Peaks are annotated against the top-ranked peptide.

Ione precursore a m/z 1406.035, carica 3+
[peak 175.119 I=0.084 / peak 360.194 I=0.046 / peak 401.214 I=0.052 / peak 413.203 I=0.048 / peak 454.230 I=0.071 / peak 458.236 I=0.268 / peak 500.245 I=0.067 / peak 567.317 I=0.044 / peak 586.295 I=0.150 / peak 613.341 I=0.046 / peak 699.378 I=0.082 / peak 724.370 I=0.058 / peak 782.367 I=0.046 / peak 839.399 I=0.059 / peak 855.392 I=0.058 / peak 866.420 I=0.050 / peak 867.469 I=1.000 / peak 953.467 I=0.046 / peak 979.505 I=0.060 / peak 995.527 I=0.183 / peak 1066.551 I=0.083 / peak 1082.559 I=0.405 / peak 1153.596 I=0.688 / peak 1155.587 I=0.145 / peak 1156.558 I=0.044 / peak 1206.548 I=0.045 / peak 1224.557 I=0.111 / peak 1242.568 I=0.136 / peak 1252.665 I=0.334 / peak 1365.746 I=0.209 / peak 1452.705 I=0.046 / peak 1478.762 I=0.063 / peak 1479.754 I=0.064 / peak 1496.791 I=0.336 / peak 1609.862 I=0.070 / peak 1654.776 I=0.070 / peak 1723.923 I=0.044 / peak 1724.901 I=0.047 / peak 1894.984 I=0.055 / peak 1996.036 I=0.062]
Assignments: {"175.119": "y1", "401.214": "y3", "458.236": "y4", "586.295": "y5", "699.378": "y6", "867.469": "y8", "995.527": "y9", "1082.559": "y10", "1153.596": "y11", "1252.665": "y12", "1365.746": "y13", "1496.791": "y14", "1609.862": "y15", "1723.923": "y16", "1894.984": "y18", "1996.036": "y19", "1242.568": "b12", "1452.705": "b14", "1479.754": "y14-NH3", "360.194": "b3-H2O", "855.392": "b8-H2O", "1224.557": "b12-H2O", "413.203": "internal PLSD", "454.230": "internal PDIQ", "567.317": "internal PDIQI"}
Matches:
1) YTLSYTSGPQGSPLSDPDIQITGNNIMLVASQPALQGPER, probability 90%
Chemical formula: C183H291N49O63S
Calculated monoisotopic mass: 4215.0794 Da
Explained intensity: 83%
Residues the ladder does not order: Y1-S12, P13-L14, S15-I21, G23-N24, P33-A34, P38-E39

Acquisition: Sample conditions: strain: H9c2. Digestion was done with trypsin. Which fragmentation method? HCD.